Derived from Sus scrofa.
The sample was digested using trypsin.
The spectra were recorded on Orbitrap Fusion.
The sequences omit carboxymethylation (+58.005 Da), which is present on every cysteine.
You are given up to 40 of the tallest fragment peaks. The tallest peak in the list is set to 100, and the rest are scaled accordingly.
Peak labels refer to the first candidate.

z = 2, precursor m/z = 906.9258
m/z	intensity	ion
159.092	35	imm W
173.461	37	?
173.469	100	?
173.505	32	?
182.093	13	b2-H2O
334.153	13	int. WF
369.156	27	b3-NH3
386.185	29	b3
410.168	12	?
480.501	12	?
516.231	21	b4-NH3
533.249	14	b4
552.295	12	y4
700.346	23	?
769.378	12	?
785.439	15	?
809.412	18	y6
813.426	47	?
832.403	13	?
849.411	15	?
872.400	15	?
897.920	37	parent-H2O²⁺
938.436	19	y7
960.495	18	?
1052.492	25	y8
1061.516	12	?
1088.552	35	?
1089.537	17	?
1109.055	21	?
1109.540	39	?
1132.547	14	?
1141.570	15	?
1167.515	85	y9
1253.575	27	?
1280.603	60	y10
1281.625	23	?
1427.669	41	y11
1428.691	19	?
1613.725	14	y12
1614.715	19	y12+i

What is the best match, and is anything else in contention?
QAWFIDNEEQEYIK
Confidence: very strong

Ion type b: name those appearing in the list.
b3 and b4.